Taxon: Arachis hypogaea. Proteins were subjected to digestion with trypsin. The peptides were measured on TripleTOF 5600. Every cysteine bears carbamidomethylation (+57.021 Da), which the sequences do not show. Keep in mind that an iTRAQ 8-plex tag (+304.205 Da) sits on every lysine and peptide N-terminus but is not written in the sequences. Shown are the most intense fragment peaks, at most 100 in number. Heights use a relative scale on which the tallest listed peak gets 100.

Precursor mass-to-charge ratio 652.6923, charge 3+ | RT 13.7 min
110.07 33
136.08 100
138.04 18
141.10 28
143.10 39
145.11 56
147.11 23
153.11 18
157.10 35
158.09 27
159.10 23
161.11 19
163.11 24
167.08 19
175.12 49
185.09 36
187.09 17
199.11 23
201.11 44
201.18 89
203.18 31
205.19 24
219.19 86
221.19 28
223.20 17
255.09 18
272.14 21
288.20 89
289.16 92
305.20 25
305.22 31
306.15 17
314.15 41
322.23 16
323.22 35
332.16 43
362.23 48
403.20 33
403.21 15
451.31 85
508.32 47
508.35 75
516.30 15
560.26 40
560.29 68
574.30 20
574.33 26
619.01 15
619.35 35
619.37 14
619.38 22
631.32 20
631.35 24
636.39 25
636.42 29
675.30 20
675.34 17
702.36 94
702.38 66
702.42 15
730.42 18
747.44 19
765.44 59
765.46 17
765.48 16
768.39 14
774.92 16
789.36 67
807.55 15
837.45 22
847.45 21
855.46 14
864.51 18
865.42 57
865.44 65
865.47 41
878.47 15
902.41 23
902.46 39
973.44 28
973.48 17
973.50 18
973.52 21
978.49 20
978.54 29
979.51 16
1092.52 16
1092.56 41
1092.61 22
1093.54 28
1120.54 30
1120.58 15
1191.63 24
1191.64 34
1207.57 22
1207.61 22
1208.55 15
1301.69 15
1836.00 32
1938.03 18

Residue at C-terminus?
K (lysine).

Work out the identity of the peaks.
m/z 136.08: Imm-Y
m/z 362.23: b(1)
m/z 451.31: y(1)
m/z 508.35: y(2)
m/z 619.35: y(8)-NH3++
m/z 619.37: y(3)-NH3
m/z 636.39: y(3)
m/z 702.38: b(5)
m/z 747.44: y(4)-H2O
m/z 765.44: y(4)
m/z 864.51: y(5)
m/z 865.44: b(6)
m/z 978.54: b(7)
m/z 1092.56: b(8)
m/z 1191.63: b(9)

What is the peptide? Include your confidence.
GPN(+0.98)GAYLNVEQGK [highly likely]

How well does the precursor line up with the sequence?
The deviation from the calculated m/z of 652.6931 is -1.2 ppm.

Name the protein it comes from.
L-ascorbate oxidase (Ahy_A08g037718, A0A445BRK8), residues 205 to 217.